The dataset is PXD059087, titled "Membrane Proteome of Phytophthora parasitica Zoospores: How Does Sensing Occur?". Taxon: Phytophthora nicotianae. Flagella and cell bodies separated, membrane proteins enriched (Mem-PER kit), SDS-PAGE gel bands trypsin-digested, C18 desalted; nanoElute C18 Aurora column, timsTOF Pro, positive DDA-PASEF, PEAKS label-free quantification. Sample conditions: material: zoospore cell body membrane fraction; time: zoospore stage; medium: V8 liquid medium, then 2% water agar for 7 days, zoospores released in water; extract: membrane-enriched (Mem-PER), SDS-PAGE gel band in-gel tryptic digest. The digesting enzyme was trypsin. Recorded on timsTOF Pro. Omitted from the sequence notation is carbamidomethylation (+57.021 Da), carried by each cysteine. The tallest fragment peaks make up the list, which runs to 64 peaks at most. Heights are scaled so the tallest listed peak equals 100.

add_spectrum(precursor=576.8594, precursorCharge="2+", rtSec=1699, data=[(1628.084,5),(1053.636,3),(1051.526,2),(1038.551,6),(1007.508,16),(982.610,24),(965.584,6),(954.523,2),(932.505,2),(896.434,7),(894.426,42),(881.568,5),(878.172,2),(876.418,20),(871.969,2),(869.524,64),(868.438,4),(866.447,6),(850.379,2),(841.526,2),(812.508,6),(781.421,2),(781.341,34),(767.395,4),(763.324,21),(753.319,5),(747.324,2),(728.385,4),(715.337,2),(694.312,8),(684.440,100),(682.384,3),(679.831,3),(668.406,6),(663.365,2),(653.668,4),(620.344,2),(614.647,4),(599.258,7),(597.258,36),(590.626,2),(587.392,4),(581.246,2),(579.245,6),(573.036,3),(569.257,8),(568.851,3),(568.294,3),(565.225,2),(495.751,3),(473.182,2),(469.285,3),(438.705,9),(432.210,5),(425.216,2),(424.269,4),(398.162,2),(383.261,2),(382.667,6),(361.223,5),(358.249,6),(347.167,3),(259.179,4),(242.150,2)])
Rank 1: VAIGQPIISVR [99%]
Molecular formula: C52H93N15O14 | Monoisotopic mass: 1151.7026 Da | Explained intensity: 38% | Bonds covered: 7 of 10 | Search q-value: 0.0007 | Measured neutral mass: 1151.704 Da
Ion assignments: 242.150: internal AIG; 361.223: y3; 469.285: b5; 587.392: y5; 684.440: y6; 812.508: y7; 869.524: y8; 965.584: y9-NH3; 982.610: y9; 1053.636: y10